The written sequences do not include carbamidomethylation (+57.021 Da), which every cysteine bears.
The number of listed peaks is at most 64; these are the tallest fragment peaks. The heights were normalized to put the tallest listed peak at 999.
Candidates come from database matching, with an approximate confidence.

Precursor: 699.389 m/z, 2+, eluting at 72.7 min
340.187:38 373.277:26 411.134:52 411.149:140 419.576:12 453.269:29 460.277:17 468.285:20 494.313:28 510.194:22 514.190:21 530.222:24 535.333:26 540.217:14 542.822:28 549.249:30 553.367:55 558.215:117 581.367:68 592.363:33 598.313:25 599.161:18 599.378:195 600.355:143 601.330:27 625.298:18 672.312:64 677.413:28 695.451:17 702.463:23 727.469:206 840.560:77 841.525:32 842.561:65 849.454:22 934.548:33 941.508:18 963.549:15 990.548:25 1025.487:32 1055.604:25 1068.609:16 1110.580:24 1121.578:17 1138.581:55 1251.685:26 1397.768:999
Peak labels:
m/z 373.277: y_3+
m/z 599.378: y_5+
m/z 727.469: y_6+
m/z 840.560: y_7+
m/z 494.313: y_8++
m/z 600.355: y_10++
m/z 411.149: b_4+
m/z 558.215: b_5+
m/z 1025.487: b_9+
m/z 1138.581: b_10+
m/z 1251.685: b_11+
m/z 581.367: y_5-H2O+
m/z 542.822: y_9-H2O++
m/z 540.217: b_5-H2O+
m/z 530.222: a_5+
m/z 1110.580: a_10+
m/z 1397.768: precursor+
m/z 340.187: int(PEL)
m/z 453.269: int(PELL)
m/z 601.330: int(PDFLK)
Proposed peptide: [Gln->pyro-Glu]-QSPDFLKPELLK [99%]
Calculated mass: 1396.7602 Da
Bonds covered: 8 of 11
Protein: CubicO group peptidase, beta-lactamase class C family (SAMN05444388_102346, A0A1M5J2I6)
Position in protein: 300-311
Organism: Flavobacterium johnsoniae
Neutral mass: 1396.763 Da
Order not fixed by the main ion series: Q1-S2, P3-D4, P8-E9

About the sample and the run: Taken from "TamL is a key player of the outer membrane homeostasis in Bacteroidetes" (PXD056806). Organism of origin: Flavobacterium johnsoniae. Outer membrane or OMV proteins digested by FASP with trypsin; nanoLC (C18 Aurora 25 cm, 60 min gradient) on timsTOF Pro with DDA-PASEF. The sample: medium: CYE medium. Digestion: trypsin. The instrument used was timsTOF Pro.